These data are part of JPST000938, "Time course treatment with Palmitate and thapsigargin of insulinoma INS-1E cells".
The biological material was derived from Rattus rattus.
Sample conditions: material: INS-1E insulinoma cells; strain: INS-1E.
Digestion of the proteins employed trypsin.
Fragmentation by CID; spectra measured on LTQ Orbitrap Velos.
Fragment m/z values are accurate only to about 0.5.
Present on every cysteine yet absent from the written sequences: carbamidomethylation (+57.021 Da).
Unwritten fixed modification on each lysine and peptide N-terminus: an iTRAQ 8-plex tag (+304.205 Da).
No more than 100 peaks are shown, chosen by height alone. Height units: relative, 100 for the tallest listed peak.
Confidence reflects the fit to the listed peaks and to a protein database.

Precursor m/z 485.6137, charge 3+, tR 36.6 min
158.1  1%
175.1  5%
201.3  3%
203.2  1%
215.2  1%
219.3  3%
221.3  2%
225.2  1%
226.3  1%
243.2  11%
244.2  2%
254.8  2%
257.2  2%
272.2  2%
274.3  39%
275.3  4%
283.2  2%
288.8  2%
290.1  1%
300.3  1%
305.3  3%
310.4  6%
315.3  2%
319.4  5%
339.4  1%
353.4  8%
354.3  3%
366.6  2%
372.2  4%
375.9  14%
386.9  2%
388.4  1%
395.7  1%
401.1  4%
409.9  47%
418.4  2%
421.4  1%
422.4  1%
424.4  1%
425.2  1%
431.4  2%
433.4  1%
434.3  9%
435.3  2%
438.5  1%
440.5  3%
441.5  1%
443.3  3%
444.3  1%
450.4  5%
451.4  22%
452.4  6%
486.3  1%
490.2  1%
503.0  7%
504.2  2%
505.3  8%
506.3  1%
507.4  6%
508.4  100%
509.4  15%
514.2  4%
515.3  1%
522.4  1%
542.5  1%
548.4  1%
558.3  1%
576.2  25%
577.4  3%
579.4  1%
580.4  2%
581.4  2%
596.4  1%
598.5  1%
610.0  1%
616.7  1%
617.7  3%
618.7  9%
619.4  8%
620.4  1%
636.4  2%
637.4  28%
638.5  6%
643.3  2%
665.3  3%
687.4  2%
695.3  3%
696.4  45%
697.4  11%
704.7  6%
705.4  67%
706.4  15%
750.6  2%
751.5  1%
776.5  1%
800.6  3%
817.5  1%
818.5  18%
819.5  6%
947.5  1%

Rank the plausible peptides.
  EAAELEGK [0.99]

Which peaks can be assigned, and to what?
319.4 -> y3²⁺, 353.4 -> b4²⁺, 375.9 -> y4²⁺, 409.9 -> b5²⁺, 434.3 -> b1, 435.3 -> b1 13C, 440.5 -> y5²⁺, 451.4 -> y1, 452.4 -> y1 13C, 505.3 -> b2, 506.3 -> b2 13C, 508.4 -> y2, 509.4 -> y2 13C, 619.4 -> y3-H2O, 620.4 -> y3-H2O 13C, 637.4 -> y3, 638.5 -> y3 13C, 687.4 -> b4-H2O, 705.4 -> b4, 706.4 -> b4 13C, 750.6 -> y4, 751.5 -> y4 13C, 818.5 -> b5, 819.5 -> b5 13C

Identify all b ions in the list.
b1, b2, b4 and b5.

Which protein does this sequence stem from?
Apoptotic chromatin condensation inducer 1 (Acin1, A0A8I5Y5F2, Rattus norvegicus), residues 136 to 143.